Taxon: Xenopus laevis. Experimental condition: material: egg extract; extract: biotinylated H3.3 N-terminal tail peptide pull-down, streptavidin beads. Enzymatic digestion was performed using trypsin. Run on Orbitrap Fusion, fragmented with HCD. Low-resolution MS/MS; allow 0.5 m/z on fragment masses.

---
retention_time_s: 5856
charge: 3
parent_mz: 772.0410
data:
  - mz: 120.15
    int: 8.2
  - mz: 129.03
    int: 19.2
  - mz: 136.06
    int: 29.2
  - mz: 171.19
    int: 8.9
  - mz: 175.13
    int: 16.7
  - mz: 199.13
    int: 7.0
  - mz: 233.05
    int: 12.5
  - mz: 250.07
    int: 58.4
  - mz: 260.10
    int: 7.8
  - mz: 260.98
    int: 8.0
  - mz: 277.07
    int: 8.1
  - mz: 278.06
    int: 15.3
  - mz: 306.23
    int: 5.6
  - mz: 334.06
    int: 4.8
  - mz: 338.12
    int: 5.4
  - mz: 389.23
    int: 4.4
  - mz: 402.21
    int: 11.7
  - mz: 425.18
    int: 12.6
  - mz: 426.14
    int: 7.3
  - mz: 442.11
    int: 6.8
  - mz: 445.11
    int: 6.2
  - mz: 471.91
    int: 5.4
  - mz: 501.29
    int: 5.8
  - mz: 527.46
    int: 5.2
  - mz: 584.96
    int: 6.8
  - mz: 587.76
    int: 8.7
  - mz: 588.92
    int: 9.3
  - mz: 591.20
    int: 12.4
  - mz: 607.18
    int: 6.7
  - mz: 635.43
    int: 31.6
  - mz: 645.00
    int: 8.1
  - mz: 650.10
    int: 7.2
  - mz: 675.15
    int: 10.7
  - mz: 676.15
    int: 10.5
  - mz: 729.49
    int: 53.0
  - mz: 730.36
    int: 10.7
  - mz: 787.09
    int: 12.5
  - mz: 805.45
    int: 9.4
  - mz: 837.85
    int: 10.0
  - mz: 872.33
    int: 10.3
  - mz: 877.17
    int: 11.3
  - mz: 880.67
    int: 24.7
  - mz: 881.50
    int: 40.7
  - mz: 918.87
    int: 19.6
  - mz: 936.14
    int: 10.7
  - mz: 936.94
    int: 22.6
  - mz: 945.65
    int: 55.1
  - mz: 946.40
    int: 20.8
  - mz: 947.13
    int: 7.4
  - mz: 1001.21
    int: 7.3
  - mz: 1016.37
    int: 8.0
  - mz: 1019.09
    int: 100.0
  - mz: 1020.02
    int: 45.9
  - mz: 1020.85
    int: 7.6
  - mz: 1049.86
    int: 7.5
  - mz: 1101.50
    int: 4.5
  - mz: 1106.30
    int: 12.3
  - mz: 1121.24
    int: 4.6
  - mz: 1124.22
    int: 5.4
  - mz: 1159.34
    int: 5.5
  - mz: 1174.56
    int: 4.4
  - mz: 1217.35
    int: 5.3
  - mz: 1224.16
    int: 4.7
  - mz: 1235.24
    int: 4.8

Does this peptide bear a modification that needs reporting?
Nope.

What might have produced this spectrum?
NYFESTDGLIWVVDSADRAR - 0.99

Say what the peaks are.
120.15  imm F
136.06  imm Y
175.13  y1
250.07  a2
260.10  b2-H2O
260.98  b2-NH3
278.06  b2
338.12  y6(2+)
402.21  y3
425.18  b3
445.11  y8(2+)
587.76  y10(2+) or y16(3+)
635.43  y11-H2O(2+)
729.49  y13(2+)
787.09  y14(2+)
837.85  y15(2+)
936.94  y17-NH3(2+) or y17-H2O(2+)
945.65  y17(2+)
1019.09  y18(2+)
1174.56  y10

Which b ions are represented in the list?
b2 and b3.

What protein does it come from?
ADP-ribosylation factor-like protein 2 (arl2.L, Q5HZL3), residues 79 to 98.